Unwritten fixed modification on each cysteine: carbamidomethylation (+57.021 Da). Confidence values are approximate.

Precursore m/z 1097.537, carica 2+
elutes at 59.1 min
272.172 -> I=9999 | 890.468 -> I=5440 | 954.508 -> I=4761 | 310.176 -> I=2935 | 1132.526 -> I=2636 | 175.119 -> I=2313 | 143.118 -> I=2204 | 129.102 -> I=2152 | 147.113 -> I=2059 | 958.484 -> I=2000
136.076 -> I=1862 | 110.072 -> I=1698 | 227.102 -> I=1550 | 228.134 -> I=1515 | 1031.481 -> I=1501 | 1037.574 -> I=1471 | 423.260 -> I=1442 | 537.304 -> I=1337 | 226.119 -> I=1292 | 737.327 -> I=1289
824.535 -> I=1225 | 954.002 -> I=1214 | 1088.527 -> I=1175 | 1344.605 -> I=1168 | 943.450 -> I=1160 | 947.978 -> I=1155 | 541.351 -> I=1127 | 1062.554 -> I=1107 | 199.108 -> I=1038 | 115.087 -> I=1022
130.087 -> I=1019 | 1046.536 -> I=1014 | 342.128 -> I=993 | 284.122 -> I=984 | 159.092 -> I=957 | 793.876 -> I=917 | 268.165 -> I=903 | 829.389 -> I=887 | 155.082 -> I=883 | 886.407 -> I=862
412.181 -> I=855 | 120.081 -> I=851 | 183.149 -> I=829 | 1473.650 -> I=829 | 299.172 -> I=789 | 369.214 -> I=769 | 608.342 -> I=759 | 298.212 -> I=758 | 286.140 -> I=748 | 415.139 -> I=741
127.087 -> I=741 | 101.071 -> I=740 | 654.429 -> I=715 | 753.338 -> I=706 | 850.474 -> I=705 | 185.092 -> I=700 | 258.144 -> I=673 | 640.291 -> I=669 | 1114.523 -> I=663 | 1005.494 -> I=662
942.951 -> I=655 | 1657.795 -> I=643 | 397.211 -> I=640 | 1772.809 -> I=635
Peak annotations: [(147.113, "y(1)"), (310.176, "y(2)"), (423.260, "y(3)"), (850.474, "y(7)"), (1062.554, "y(9)"), (890.468, "y(15)(2+)"), (947.978, "y(16)(2+)"), (1005.494, "y(17)(2+)"), (185.092, "b(2)"), (1031.481, "b(9)"), (1132.526, "b(10)"), (1344.605, "b(12)"), (886.407, "b(16)(2+)"), (942.951, "b(17)(2+)"), (129.102, "y(1)-18"), (130.087, "y(1)-17"), (737.327, "b(7)-18"), (1114.523, "b(10)-18"), (1088.527, "precursor-18(2+)"), (640.291, "internal PDQLAD"), (101.071, "imm. Q"), (136.076, "imm. Y"), (943.450, "b(17)(2+) iso1")]
Candidate sequences: {"SPDDPSRYITPDQLADLYK": "confident, 99%"}
PTMs: none; Molecular formula: C97H148N24O34; Calculated monoisotopic mass: 2193.0590 Da; Matched intensity: 38%; Backbone bonds with an ion: 9 of 18; Source protein: Alpha-enolase (Eno1, P17182); Protein positions: 263-281; Protein's organism: Mus musculus; Observed mass: 2193.059 Da

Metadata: Species in the dataset: Homo sapiens and Mus musculus. Recorded for this sample: strain: 4T1 (breast cancer cell line); material: exosomes from cell culture supernatant; extract: sequential ultracentrifugation, tryptic digest. Digestion was done with trypsin. Fragmentation by HCD.